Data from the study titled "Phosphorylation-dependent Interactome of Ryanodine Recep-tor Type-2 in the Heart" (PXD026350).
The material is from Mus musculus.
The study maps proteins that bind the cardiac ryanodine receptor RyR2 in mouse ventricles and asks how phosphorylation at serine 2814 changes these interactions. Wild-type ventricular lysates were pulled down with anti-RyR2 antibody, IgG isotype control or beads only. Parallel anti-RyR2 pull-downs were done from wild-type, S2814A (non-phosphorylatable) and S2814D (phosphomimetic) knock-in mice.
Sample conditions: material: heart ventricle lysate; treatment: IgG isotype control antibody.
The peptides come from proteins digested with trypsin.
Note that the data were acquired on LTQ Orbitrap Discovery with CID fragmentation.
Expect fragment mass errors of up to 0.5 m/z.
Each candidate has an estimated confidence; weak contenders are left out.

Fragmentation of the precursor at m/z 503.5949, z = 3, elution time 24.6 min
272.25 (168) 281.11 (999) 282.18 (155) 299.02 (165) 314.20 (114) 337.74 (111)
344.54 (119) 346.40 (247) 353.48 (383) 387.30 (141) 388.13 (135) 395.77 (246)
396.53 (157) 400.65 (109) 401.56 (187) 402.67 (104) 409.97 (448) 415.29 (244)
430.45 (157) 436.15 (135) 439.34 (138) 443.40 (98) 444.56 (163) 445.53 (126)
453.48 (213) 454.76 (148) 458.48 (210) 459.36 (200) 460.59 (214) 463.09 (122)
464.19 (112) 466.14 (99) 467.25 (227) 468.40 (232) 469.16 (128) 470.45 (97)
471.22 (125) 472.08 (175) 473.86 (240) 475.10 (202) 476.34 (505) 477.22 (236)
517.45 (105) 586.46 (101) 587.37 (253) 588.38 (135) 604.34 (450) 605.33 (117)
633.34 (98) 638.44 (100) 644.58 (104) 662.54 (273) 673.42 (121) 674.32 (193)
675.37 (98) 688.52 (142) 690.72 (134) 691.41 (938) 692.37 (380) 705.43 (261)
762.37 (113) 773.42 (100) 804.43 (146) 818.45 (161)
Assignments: 314.20 (b2); 346.40 (y6++); 353.48 (b5++); 409.97 (b6++); 415.29 (a3); 443.40 (b3); 453.48 (b7++); 476.34 (y4); 517.45 (b8++); 604.34 (y5); 605.33 (y5 M+1); 638.44 (b10++); 662.54 (y11++); 691.41 (y6); 692.37 (y6 M+1); 705.43 (b5); 804.43 (y7); 818.45 (b6)
Call: [+57.0215]-KKEFDISQQNSK (prob. 60%); else KK[+57.0215]EFDISQQNSK (prob. 5%)
Measured neutral mass: 1507.763 Da